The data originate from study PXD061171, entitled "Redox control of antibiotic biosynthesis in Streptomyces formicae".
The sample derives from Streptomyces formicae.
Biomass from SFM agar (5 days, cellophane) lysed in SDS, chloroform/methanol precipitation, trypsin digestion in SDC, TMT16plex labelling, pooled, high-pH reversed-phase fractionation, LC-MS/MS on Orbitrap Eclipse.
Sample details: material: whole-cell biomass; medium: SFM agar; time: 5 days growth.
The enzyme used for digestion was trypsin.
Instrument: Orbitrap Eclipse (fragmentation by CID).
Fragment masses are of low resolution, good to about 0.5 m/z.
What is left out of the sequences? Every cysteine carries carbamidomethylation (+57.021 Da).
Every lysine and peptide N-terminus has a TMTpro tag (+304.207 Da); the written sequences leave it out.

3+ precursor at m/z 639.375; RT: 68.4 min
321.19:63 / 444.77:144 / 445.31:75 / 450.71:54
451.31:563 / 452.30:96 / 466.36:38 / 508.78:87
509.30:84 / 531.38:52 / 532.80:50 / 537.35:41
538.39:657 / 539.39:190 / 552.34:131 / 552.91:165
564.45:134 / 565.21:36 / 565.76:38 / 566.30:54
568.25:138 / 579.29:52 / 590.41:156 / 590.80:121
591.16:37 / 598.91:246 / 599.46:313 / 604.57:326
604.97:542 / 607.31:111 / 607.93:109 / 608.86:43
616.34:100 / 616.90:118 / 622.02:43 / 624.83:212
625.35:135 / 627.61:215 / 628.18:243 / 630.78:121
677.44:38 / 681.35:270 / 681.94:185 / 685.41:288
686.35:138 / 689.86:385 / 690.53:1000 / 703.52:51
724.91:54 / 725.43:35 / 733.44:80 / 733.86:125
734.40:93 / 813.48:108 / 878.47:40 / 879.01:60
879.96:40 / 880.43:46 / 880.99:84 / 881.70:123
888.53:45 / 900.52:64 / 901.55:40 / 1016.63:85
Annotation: 538.39 [y2] | 451.31 [y1] | 689.86 [b10^2+] | 604.57 [a3] | 685.41 [y3] | 539.39 [y2 isotope] | 444.77 [b6^2+] | 686.35 [y3 isotope] | 552.34 [b8^2+] | 733.86 [b11^2+] | 607.31 [y8^2+ or b9-18^2+] | 813.48 [y4] | 616.34 [b9^2+] | 452.30 [y1 isotope] | 508.78 [b7^2+] | 1016.63 [b7] | 900.52 [y5] | 450.71 [y5^2+] | 531.38 [b2] | 703.52 [b4] | 888.53 [b6] | 901.55 [y5 isotope]
Top hit: LLTANAQSQFSK, 99%
Chemical formula: C73[13C]14H144N18[15N]4O25; Share of listed intensity explained: 40%; Bond coverage: 8 of 11; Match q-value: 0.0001; Protein match: Ribose ABC transport system, periplasmic ribose-binding protein RbsB (KY5_7372c, A0A291QKP0); Residues: 106-117; Organism: Streptomyces formicae; Residues the ladder does not order: L1-L2, T3-A4, N5-A6